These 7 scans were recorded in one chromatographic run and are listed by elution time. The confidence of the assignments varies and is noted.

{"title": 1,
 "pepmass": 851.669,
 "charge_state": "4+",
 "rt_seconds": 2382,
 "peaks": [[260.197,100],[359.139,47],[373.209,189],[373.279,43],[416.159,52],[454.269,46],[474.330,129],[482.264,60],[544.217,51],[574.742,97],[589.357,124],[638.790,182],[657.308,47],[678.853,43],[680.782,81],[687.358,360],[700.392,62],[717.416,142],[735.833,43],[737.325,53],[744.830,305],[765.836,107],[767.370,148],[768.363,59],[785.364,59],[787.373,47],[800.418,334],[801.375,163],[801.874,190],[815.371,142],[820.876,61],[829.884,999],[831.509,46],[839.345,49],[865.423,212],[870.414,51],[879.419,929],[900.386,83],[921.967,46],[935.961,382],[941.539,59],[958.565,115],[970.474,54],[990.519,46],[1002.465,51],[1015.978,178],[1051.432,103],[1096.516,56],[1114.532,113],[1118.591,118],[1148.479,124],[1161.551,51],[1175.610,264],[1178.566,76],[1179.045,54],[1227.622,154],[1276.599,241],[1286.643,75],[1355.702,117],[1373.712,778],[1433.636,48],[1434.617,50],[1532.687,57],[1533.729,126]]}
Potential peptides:
1) KPPDAGGC[Carbamidomethyl]LH[Carbamidomethyl]ADPDLGVLC[Carbamidomethyl]PTGC[Carbamidomethyl]QLQDTLLK | 35%
2) [Carbamidomethyl]-KPPDAGGC[Carbamidomethyl]LHADPDLGVLC[Carbamidomethyl]PTGC[Carbamidomethyl]QLQDTLLK | 30%
Localization is not certain.
Measured neutral mass: 3402.647 Da
Matched peaks (best match): 829.884: b16(2+), 879.419: b17(2+), 1373.712: y12, 935.961: b18(2+), 687.358: y12(2+), 744.830: b14(2+), 1175.610: y10, 801.874: b15(2+) 13C, 638.790: b12(2+), 1015.978: b19(2+), 801.375: b15(2+), 767.370: y13(2+), 717.416: y6, 474.330: y4, 1533.729: y13, 589.357: y5, 1118.591: y9, 1355.702: y12-18, 958.565: y8, 260.197: y2, 700.392: y6-17, 820.876: b16-18(2+), 482.264: internal PDLGV, 941.539: y8-17, 416.159: internal C[Carbamidomethyl]PTG, 544.217: internal PTGC[Carbamidomethyl]Q, 1161.551: b11, 870.414: b17-18(2+), 359.139: internal C[Carbamidomethyl]PT, 657.308: internal PTGC[Carbamidomethyl]QL, 735.833: b14-18(2+), 373.279: y3

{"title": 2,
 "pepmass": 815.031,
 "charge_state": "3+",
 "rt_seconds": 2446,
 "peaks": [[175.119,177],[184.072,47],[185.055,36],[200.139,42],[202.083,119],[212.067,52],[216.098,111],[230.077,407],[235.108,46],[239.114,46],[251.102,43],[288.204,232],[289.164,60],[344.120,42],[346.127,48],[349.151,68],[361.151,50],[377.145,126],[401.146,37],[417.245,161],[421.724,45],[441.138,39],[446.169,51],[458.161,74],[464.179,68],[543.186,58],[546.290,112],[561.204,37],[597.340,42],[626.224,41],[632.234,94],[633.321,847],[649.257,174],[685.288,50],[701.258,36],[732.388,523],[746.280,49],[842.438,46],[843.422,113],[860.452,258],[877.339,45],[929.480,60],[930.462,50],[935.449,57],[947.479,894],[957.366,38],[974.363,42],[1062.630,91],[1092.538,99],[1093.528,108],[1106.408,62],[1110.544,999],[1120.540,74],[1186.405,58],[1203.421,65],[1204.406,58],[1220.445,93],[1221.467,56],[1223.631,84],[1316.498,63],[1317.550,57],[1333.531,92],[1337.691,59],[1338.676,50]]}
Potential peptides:
1) [Carbamidomethyl]-GDFSNANNNDNIYSQVSEELR | 65%
Measured neutral mass: 2442.071 Da
Matched peaks: 1110.544: y9, 947.479: y8, 633.321: y5, 732.388: y6, 230.077: b2, 860.452: y7, 288.204: y2, 175.119: y1, 649.257: b6, 417.245: y3, 377.145: b3, 202.083: a2, 843.422: y7-17, 546.290: y4, 216.098: internal SQ, 1093.528: y9-17, 1092.538: y9-18, 632.234: b6-17, 1220.445: b11, 1333.531: b12, 1223.631: y10, 458.161: internal NNND, 349.151: a3, 464.179: b4, 1203.421: b11-17, 1316.498: b12-17, 1106.408: b10, 929.480: y8-18, 212.067: b2-18, 446.169: b4-18, 930.462: y8-17, 746.280: b7-17, 346.127: internal SEE, 235.108: internal FS, 842.438: y7-18, 877.339: b8, 421.724: y7-18(2+), 251.102: internal YS, 344.120: internal NND, 974.363: b9-17

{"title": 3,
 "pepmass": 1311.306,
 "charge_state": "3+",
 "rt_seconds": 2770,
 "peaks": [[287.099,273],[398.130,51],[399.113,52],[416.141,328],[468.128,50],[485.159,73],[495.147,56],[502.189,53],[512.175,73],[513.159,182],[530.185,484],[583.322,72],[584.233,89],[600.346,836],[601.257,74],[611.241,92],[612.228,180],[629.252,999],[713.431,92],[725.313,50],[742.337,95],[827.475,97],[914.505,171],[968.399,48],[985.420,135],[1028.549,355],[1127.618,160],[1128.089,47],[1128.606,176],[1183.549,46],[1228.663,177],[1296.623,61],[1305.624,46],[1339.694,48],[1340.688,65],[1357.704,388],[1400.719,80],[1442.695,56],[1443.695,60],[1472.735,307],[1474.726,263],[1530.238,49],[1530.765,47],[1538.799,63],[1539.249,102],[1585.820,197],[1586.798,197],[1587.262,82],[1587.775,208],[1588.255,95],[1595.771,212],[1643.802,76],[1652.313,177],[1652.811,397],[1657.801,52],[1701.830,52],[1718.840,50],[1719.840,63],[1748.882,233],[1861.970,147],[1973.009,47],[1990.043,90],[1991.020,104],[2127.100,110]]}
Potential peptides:
1) [Carbamidomethyl]-DNENVINEFSSELEKHQLYIDETVNSNIPTNLR | 30%
2) D[Carbamidomethyl]NENVINEFSSELEKHQLYIDETVNSNIPTNLR | 20%
Localization is not certain.
Measured neutral mass: 3930.896 Da
Matched peaks (best match): 629.252: b5, 600.346: y5, 530.185: b4, 1357.704: y12, 1028.549: y9, 416.141: b3, 1472.735: y13, 287.099: b2, 1748.882: y15, 1587.775: y27-17(2+) 13C, 1585.820: y14, 513.159: b4-17, 612.228: b5-17, 1228.663: y11, 914.505: y8, 1127.618: y10, 1861.970: y16, 985.420: b8, 2127.100: y18, 827.475: y7, 742.337: b6, 611.241: b5-18, 713.431: y6, 1587.262: y27-17(2+), 1400.719: y24(2+), 1643.802: y28-17(2+), 601.257: a5, 512.175: b4-18, 583.322: y5-17, 1340.688: y12-17, 502.189: a4, 399.113: b3-17, 398.130: b3-18, 725.313: b6-17, 968.399: b8-17, 1339.694: y12-18, 1128.089: y19(2+), 1973.009: y17-17, 1305.624: parent-17(3+)

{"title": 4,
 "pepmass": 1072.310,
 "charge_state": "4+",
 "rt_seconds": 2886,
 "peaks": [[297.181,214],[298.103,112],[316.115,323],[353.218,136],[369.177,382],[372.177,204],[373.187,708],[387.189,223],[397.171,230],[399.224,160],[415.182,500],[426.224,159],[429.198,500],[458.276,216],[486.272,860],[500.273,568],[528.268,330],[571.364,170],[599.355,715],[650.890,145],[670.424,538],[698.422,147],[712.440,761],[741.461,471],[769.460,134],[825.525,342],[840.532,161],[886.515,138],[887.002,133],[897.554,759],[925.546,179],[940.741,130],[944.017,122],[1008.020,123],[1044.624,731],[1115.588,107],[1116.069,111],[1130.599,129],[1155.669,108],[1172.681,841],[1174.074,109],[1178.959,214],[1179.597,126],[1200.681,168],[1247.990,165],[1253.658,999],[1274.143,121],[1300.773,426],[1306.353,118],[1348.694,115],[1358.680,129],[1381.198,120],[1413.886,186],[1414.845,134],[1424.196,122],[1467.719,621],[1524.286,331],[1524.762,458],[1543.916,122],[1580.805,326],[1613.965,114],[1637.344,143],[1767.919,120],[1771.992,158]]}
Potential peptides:
1) IEEGVPQFLILISS[Formyl]GKSDDEVDDSAAELKQFGVAPLTIAR | 50%
2) IEEGVPQFLILISSGKS[Formyl]DDEVDDSAAELKQFGVAPLTIAR | 20%
3) IEEGVPQFLILIS[Formyl]SGKSDDEVDDSAAELKQFGVAPLTIAR | 20%
Localization is not certain.
Measured neutral mass: 4285.211 Da
Matched peaks (best match): 1253.658: y35(3+), 486.272: internal PQFL, 1172.681: y11, 712.440: internal PQFLIL, 897.554: y9, 1044.624: y10, 599.355: internal PQFLI, 373.187: internal PQF, 1467.719: y28(2+), 500.273: a5, 670.424: y6, 415.182: internal EEGV, 429.198: b4, 741.461: y7, 1300.773: y12, 528.268: b5, 1580.805: y30(2+), 316.115: internal EEG, 372.177: b3, 840.532: y8, 1771.992: y17, 698.422: y13-18(2+), 650.890: y12(2+), 1637.344: y31(2+), 886.515: y17(2+), 944.017: y18(2+), 1424.196: y27(2+), 1274.143: y24(2+), 1348.694: y38(3+), 298.103: internal EEG-18, 1115.588: y21(2+)

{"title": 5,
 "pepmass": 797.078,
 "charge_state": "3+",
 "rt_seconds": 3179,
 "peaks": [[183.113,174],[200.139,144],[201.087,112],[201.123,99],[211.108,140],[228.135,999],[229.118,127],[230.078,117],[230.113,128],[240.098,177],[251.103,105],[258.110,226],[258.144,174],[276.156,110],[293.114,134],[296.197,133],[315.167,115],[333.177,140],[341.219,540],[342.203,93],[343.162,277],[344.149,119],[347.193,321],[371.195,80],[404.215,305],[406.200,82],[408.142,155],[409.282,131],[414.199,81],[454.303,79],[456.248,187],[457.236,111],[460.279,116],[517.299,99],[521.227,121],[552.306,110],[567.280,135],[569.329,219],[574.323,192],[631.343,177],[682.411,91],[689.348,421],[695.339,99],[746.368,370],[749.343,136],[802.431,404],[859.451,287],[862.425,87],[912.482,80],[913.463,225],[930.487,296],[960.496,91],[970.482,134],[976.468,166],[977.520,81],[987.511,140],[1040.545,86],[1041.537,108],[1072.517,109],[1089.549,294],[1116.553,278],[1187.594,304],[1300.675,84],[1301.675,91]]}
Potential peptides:
1) LNLLDLDYELAE[Carbamidomethyl]QLDNIAEK | 50%
2) LNLLDLDYELAEQLDNIAE[Carbamidomethyl]K | 15%
Localization is not certain.
Measured neutral mass: 2388.212 Da
Matched peaks (best match): 228.135: b2, 341.219: b3, 689.348: y6, 802.431: y7, 347.193: y3, 1187.594: y10, 930.487: y8, 1089.549: b9, 1116.553: y9, 343.162: internal LDN, 258.110: internal AE[Carbamidomethyl], 913.463: y8-17, 569.329: b5, 574.323: y5, 456.248: internal NLLD, 240.098: internal AE[Carbamidomethyl]-18, 258.144: y2-18, 408.142: internal DYE, 200.139: a2, 211.108: b2-17, 293.114: internal YE, 230.113: internal AE[Carbamidomethyl]-28, 229.118: internal LD, 521.227: internal LDYE, 230.078: internal DN, 460.279: y4, 201.087: internal AE, 457.236: y8-17(2+), 276.156: y2, 552.306: b5-17, 1072.517: b9-17, 201.123: internal LD-28, 342.203: internal LLD, 682.411: b6, 960.496: b8, 1301.675: y11 13C, 1300.675: y11, 406.200: internal YEL, 414.199: internal DNIA, 912.482: y8-18, 371.195: internal LAE[Carbamidomethyl], 454.303: b4

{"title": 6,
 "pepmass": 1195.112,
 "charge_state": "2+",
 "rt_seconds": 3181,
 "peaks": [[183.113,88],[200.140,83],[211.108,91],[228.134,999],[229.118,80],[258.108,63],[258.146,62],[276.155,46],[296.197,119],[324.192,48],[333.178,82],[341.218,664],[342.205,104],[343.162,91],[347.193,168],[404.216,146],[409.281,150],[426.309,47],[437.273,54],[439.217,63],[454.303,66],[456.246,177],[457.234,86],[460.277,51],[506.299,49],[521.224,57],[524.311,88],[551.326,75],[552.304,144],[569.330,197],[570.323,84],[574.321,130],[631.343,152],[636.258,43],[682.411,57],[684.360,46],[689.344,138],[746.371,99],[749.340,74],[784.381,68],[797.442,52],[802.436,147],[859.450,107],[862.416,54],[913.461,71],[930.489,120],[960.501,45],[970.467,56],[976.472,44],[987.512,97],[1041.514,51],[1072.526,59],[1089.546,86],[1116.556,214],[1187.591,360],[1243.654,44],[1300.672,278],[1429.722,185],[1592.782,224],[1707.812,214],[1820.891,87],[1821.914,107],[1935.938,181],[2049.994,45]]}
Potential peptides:
1) LNLLDLDYELAE[Carbamidomethyl]QLDNIAEK | 75%
Measured neutral mass: 2388.209 Da
Matched peaks: 228.134: b2, 341.218: b3, 1187.591: y10, 1300.672: y11, 1592.782: y13, 1116.556: y9, 1707.812: y14, 569.330: b5, 1429.722: y12, 456.246: internal NLLD, 347.193: y3, 802.436: y7, 552.304: b5-17, 689.344: y6, 574.321: y5, 930.489: y8, 342.205: internal LLD, 211.108: b2-17, 343.162: internal LDN, 1820.891: y15, 1089.546: b9, 200.140: a2, 229.118: internal LD, 913.461: y8-17, 454.303: b4, 258.108: internal AE[Carbamidomethyl], 258.146: y2-18, 1072.526: b9-17, 682.411: b6, 521.224: internal LDYE, 437.273: b4-17, 797.442: b7, 460.277: y4, 324.192: b3-17, 426.309: a4, 276.155: y2, 960.501: b8

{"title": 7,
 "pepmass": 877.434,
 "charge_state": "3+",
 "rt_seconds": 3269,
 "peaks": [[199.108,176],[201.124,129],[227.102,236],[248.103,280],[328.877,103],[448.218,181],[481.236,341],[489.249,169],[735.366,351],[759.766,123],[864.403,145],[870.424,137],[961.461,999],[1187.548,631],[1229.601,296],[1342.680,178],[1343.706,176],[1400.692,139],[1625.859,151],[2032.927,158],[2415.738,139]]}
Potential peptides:
1) [Carbamyl]-GFLGALLDHFDITPEPETSVTGDR | 35%
Measured neutral mass: 2629.280 Da
Matched peaks: 961.461: y9, 1187.548: y11, 735.366: y7, 481.236: y9(2+), 1229.601: b11, 248.103: b2, 227.102: internal PE, 448.218: y4, 1342.680: b12, 199.108: internal TP, 489.249: b5, 864.403: y8, 201.124: internal VT

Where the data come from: The sample derives from Sus scrofa domesticus. Proteins were digested with trypsin. The measurements used Q Exactive HF as the mass spectrometer and HCD for fragmentation.